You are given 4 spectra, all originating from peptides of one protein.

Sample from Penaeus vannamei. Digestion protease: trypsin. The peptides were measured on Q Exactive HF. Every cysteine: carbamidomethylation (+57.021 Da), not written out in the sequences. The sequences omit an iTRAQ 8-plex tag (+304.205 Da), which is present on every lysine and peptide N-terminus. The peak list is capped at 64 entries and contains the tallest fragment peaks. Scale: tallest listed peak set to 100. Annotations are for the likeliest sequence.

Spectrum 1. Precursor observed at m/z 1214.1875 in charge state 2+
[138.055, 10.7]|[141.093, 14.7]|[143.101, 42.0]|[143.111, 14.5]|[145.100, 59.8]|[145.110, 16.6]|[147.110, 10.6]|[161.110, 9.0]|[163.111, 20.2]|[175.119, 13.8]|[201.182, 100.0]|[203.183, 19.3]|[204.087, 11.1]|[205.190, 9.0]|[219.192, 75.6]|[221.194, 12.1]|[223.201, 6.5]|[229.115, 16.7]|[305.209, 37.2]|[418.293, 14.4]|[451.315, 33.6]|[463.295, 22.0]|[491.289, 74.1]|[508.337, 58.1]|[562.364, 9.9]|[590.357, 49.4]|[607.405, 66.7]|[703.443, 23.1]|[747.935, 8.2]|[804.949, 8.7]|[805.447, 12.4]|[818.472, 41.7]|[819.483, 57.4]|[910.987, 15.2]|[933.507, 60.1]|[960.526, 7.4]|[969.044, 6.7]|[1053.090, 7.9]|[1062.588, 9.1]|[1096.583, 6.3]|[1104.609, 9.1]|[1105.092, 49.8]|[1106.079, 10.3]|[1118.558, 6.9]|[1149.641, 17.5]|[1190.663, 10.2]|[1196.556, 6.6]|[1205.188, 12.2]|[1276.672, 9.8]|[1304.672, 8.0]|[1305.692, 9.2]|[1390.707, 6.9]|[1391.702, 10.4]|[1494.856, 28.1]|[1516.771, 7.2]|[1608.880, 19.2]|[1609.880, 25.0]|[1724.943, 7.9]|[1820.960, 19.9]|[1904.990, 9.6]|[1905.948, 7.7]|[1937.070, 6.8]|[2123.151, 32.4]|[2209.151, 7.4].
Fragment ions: 451.315 y1 | 463.295 a1 | 491.289 b1 | 508.337 y2 | 562.364 a2 | 590.357 b2 | 607.405 y3 | 703.443 b3 | 747.935 b7++ | 804.949 b8++ | 805.447 y9++ | 818.472 b4 | 819.483 y5 | 910.987 b10++ | 933.507 b5 | 960.526 b11++ | 969.044 y12++ | 1062.588 y7 | 1205.188 p-H2O++ | 1494.856 b7 | 1608.880 b8 | 1609.880 y9 | 1724.943 y10 | 1820.960 b10 | 1937.070 y12
Peptide: WVLDDKENPDVGK
Conf.: 0.99

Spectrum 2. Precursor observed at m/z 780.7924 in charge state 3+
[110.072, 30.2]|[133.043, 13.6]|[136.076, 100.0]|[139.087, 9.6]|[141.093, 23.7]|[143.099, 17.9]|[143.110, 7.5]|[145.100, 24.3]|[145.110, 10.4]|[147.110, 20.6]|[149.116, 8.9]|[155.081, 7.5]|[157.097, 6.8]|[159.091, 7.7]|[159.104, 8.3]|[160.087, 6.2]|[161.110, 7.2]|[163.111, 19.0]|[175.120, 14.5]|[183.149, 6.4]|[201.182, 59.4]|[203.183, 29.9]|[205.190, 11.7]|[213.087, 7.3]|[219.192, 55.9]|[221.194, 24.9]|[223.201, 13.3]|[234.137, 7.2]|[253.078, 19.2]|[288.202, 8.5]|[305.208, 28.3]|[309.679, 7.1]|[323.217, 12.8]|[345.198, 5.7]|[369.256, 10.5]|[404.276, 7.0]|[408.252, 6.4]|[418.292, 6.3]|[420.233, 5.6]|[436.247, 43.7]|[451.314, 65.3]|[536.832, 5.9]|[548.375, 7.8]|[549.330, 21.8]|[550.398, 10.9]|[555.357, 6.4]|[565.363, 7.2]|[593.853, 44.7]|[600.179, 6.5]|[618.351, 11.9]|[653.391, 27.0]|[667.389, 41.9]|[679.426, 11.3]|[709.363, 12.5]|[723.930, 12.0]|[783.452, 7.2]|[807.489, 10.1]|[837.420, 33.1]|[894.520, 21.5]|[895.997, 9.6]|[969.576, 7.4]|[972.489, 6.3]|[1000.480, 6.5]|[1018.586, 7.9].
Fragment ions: 369.256 b1++ | 451.314 y1 | 536.832 b4++ | 593.853 b5++ | 667.389 b6++ | 679.426 y3 | 723.930 b7++ | 807.489 y5 | 894.520 y6 | 895.997 b11++
Peptide: KSTFNFLSGAEVK
Conf.: 0.99

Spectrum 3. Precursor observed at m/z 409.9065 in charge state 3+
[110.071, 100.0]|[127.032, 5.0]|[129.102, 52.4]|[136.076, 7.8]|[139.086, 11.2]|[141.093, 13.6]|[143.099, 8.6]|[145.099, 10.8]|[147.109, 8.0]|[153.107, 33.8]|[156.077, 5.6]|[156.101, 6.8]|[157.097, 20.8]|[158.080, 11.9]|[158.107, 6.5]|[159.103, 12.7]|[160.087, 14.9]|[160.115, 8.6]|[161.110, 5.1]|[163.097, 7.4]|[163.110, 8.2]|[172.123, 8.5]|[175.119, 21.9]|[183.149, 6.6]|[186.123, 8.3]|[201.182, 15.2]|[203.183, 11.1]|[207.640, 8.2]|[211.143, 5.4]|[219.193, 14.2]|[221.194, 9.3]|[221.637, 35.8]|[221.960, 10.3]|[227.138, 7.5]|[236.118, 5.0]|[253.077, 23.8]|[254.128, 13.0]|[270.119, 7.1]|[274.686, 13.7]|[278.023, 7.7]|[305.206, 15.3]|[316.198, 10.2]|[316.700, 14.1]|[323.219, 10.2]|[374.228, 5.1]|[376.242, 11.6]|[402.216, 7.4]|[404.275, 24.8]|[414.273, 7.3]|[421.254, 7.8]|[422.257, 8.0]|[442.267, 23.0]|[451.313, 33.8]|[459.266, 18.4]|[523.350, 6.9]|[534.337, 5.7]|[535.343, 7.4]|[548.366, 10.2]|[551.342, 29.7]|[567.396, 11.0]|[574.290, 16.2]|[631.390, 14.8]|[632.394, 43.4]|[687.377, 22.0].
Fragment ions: 110.071 Imm-H | 175.119 y1 | 221.637 b1++ | 414.273 a1 | 442.267 b1 | 459.266 y4 | 574.290 y5 | 687.377 y6
Peptide: HVLDVQGR
Conf.: 0.98

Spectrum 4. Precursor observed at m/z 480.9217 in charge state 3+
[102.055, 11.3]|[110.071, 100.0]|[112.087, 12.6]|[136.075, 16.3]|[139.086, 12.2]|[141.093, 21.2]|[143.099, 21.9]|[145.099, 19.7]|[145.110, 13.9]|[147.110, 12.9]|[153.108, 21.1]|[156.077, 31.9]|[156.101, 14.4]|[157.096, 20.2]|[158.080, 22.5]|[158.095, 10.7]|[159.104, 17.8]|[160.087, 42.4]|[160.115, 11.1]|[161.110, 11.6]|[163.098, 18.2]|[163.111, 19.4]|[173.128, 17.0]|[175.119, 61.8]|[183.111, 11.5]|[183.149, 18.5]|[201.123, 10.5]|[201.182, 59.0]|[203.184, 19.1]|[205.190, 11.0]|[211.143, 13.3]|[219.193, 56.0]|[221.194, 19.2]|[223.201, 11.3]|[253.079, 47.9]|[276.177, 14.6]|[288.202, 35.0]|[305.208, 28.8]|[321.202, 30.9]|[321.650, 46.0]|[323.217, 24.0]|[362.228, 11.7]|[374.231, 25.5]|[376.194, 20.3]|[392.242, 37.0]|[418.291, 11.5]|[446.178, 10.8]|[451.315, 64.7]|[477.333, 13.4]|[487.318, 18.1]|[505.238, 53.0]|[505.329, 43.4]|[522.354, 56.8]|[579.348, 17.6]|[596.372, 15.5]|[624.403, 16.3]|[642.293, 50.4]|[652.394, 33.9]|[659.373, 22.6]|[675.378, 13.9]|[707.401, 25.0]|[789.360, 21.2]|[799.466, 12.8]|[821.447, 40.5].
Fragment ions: 102.055 Imm-E | 110.071 Imm-H | 112.087 Imm-R-NH3 | 158.095 y1-NH3 | 175.119 y1 | 321.650 y5++ | 376.194 y3 | 392.242 b1 | 477.333 a2 | 487.318 b2-H2O | 505.238 y4 | 505.329 b2 | 624.403 a3 | 642.293 y5 | 652.394 b3 | 789.360 y6 | 799.466 b4
Peptide: SLFFHENSR
Conf.: 0.99

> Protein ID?
Protein mesh (C7M84_003489, A0A423TMW9).

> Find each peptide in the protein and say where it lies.
HVLDVQGR (637-644), WVLDDKENPDVGK (802-814), SLFFHENSR (815-823), KSTFNFLSGAEVK (912-924).

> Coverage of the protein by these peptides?
4% of the sequence (43 out of 1055 residues).